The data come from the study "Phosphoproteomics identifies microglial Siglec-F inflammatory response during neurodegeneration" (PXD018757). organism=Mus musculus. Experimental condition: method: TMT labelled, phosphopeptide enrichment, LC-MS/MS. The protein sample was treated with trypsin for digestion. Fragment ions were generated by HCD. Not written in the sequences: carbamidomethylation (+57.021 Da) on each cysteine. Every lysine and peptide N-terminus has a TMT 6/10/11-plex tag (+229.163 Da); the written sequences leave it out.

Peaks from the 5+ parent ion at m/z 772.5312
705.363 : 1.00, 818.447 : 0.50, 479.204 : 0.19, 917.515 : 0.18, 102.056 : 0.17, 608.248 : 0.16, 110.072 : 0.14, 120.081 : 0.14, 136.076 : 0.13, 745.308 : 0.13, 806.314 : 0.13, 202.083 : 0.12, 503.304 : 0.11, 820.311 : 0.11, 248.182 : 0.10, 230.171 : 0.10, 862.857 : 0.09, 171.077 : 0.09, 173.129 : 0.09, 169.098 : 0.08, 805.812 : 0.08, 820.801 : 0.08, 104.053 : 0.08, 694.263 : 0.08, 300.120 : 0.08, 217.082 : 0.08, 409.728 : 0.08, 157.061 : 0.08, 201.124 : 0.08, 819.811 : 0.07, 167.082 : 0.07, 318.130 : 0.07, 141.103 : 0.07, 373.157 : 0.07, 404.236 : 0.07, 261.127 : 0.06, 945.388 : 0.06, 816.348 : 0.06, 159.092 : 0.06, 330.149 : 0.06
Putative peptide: SSVSDLVNSLTSEM[+15.9949]LMLS[+79.9663]PGS[+79.9663]EEDEAHEGCSR (confidence 0.30); alternatively SSVSDLVNS[+79.9663]LTSEM[+15.9949]LMLSPGS[+79.9663]EEDEAHEGCSR (confidence 0.15); alternatively SSVSDLVNS[+79.9663]LTSEM[+15.9949]LMLS[+79.9663]PGSEEDEAHEGCSR (confidence 0.10); alternatively SSVSDLVNSLTS[+79.9663]EM[+15.9949]LMLSPGS[+79.9663]EEDEAHEGCSR (confidence 0.10)
These differ only in where the modification sits.
Neutral mass: 3857.620 Da
Assignments (best match): 102.06 -> imm. E, 104.05 -> imm. M, 110.07 -> imm. H, 173.13 -> internal SL-CO, 201.12 -> internal SL, 202.08 -> internal NS, 217.08 -> internal SE, 230.17 -> tag ion, 261.13 -> internal M[+15.9949]L, 300.12 -> internal TSE-H2O, 318.13 -> internal TSE, 373.16 -> y(6)++, 404.24 -> b(2), 479.20 -> y(4), 503.30 -> b(3), 608.25 -> y(5), 694.26 -> y(12)-H3PO4++, 705.36 -> b(5), 745.31 -> y(6), 816.35 -> y(7), 818.45 -> b(6), 917.52 -> b(7), 945.39 -> y(8)